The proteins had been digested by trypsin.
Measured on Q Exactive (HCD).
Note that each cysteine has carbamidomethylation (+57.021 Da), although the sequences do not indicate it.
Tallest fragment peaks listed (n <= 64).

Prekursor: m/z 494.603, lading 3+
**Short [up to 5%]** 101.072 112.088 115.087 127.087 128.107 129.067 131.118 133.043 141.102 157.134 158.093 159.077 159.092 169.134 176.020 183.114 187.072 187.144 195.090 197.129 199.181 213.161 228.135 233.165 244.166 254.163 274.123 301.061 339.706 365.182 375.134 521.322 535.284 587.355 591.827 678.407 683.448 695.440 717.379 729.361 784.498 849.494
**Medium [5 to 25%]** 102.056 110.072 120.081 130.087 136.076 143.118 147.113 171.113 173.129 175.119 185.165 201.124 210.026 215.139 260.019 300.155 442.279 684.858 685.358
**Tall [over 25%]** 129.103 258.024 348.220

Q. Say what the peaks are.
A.
- y1, 175.119
- y4, 442.279
- y6, 695.440
- y6^2+, 348.220
- y9^2+, 535.284
- y10^2+, 591.827
- y12^2+, 684.858
- b2, 171.113
- b3, 300.155
- y1-NH3, 158.093
- y6-NH3, 678.407
- y6-NH3^2+, 339.706
- a2, 143.118
- int CVD, 375.134
- int PRPAV, 521.322
- imm E, 102.056
- imm R-NH3, 112.088
- imm C(cam), 133.043
- y12^2+ isotope, 685.358

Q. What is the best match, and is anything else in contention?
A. LGELCVDPRPAVR
Match confidence: 99%

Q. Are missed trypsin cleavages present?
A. Missed cleavages: none.